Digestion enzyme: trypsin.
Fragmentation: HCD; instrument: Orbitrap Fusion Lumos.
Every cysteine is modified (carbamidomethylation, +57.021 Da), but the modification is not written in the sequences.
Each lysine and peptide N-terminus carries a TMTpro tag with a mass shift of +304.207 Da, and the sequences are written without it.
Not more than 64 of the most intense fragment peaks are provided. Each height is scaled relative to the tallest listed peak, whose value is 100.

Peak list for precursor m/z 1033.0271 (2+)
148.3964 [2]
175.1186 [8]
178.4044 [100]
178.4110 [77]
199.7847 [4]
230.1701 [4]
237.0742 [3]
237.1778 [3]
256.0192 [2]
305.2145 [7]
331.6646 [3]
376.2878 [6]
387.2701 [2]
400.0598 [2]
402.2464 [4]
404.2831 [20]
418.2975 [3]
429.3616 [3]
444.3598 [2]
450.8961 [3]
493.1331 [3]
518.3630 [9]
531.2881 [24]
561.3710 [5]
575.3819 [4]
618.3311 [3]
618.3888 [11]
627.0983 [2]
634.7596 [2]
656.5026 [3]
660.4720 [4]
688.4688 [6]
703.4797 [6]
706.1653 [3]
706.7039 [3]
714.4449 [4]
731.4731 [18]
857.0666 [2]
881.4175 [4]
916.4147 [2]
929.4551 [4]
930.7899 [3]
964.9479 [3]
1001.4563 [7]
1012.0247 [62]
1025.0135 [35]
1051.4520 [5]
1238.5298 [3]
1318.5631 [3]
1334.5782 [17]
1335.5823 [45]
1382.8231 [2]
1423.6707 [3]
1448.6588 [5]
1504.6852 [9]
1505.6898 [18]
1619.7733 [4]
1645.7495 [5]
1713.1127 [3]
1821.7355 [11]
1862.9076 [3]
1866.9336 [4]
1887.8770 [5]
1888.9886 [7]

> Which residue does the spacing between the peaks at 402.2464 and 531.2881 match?
Taking the difference yields 129.0417, in agreement with glutamate (E), residue mass 129.0426.

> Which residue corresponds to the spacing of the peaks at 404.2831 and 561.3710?
The match is arginine (R) with citrullination: gap 157.0879, residue mass 157.0851.

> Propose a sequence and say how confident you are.
VR[Deamidated]GLPWSCSADEVQR
ID confidence: 90%
Alternatives: none

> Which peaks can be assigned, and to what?
y1	175.1186
whole tag	305.2145
a1	376.2878
y3	402.2464
b1	404.2831
y4	531.2881
b2	561.3710
b3	618.3888
a4	703.4797
b4-NH3	714.4449
b4	731.4731
y9	1051.4520
y11	1334.5782
y13	1504.6852

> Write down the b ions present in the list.
b1, b2, b3 and b4.

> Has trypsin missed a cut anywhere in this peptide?
Zero.

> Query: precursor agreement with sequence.
The computed m/z is 1033.0264; the error is therefore +0.6 ppm.